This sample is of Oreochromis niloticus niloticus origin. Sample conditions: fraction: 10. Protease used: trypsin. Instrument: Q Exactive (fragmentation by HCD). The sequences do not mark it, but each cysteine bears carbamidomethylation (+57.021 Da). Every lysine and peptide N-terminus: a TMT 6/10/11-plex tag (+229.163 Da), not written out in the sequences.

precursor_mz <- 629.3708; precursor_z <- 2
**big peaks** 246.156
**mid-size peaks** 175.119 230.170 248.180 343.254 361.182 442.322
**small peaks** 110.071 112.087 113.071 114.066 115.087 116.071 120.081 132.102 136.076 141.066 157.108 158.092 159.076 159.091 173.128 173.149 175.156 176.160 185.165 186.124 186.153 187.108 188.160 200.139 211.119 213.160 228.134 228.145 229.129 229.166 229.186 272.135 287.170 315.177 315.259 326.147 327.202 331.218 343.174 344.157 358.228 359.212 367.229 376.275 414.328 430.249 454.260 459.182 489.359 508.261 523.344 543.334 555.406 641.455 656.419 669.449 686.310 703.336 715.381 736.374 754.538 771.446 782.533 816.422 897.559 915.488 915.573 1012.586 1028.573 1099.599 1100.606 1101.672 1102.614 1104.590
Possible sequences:
- LVLNIDN(deam)AR (99%)
Calculated mass: 1256.7291 Da
Precursor mass error: -1.7 ppm
Explained intensity: 70%
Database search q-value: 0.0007
From protein: Keratin 18a, tandem duplicate 1 (krt18a.1, I3JRH6)
Residues: 171-179
Protein's organism: Oreochromis niloticus
Neutral mass: 1256.727 Da
Residues the ladder does not order: none
Marked peaks:
* 112.087 = Imm-R-NH3
* 157.108 = y1-H2O
* 158.092 = y1-NH3
* 175.119 = y1
* 185.165 = int VL-CO
* 200.139 = int LN-CO
* 213.160 = int VL
* 228.134 = int LN
* 228.145 = y2-H2O
* 229.129 = y2-NH3
* 230.170 = tag ion
* 246.156 = y2
* 315.259 = a1
* 327.202 = int VLN
* 343.174 = y3-H2O
* 343.254 = b1
* 344.157 = y3-NH3
* 361.182 = y3
* 414.328 = a2
* 442.322 = b2
* 459.182 = y4-NH3
* 555.406 = b3
* 641.455 = a4
* 669.449 = b4
* 686.310 = y6-NH3
* 703.336 = y6
* 754.538 = a5
* 782.533 = b5
* 816.422 = y7
* 897.559 = b6
* 915.488 = y8
* 1012.586 = b7